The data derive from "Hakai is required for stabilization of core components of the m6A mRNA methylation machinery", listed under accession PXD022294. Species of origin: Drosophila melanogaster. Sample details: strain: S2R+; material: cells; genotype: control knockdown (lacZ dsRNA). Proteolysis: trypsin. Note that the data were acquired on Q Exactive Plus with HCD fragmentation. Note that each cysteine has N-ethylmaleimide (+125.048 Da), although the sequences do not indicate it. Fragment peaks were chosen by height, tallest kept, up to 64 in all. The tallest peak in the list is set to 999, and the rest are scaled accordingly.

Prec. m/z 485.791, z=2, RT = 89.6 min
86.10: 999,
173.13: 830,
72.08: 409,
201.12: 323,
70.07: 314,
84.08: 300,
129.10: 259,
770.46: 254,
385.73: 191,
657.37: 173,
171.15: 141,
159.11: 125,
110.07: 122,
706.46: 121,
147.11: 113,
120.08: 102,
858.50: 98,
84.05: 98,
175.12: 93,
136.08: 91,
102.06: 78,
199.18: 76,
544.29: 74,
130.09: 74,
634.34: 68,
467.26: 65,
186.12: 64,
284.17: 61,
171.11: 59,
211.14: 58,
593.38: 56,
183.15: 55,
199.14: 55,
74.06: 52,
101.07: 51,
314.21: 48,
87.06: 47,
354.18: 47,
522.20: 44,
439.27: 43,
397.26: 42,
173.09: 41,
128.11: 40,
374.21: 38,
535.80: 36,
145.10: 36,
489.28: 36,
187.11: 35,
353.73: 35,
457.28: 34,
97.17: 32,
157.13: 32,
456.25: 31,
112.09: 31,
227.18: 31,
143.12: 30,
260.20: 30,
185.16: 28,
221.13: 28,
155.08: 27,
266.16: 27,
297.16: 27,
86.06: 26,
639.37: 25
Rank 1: SIIIM(ox)IHK
Conf.: confident
Modified residues: oxidation on M5; Monoisotopic mass: 969.5681 Da; Bonds covered: 6 of 7; Source protein: Huntingtin interacting protein 1 (Hip1, Q8MQJ8); Residues: 34-41; Precursor neutral mass: 969.567 Da; Stretches of unproven order: S1-I2
Assigned peaks:
86.10: 999 [imm L/I],
173.13: 830 [a2],
72.08: 409 [unassigned],
201.12: 323 [b2],
70.07: 314 [unassigned],
84.08: 300 [imm K-NH3],
129.10: 259 [y1-H2O],
770.46: 254 [y6],
385.73: 191 [y6++],
657.37: 173 [y5],
171.15: 141 [unassigned],
159.11: 125 [unassigned],
110.07: 122 [imm H],
706.46: 121 [y6-CH4SO],
147.11: 113 [y1],
120.08: 102 [unassigned],
858.50: 98 [unassigned],
84.05: 98 [unassigned],
175.12: 93 [unassigned],
136.08: 91 [unassigned],
102.06: 78 [unassigned],
199.18: 76 [int. II-CO],
544.29: 74 [y4],
130.09: 74 [y1-NH3],
634.34: 68 [unassigned],
467.26: 65 [unassigned],
186.12: 64 [unassigned],
284.17: 61 [y2],
171.11: 59 [unassigned],
211.14: 58 [unassigned],
593.38: 56 [y5-CH4SO],
183.15: 55 [unassigned],
199.14: 55 [unassigned],
74.06: 52 [unassigned],
101.07: 51 [unassigned],
314.21: 48 [b3],
87.06: 47 [unassigned],
354.18: 47 [unassigned],
522.20: 44 [unassigned],
439.27: 43 [unassigned],
397.26: 42 [y3],
173.09: 41 [unassigned],
128.11: 40 [unassigned],
374.21: 38 [int. IIM(ox)],
535.80: 36 [unassigned],
145.10: 36 [unassigned],
489.28: 36 [unassigned],
187.11: 35 [unassigned],
353.73: 35 [y6-CH4SO++],
457.28: 34 [unassigned],
97.17: 32 [unassigned],
157.13: 32 [unassigned],
456.25: 31 [unassigned],
112.09: 31 [unassigned],
227.18: 31 [int. II],
143.12: 30 [unassigned],
260.20: 30 [unassigned],
185.16: 28 [unassigned],
221.13: 28 [unassigned],
155.08: 27 [unassigned],
266.16: 27 [y2-H2O],
297.16: 27 [unassigned],
86.06: 26 [unassigned],
639.37: 25 [unassigned]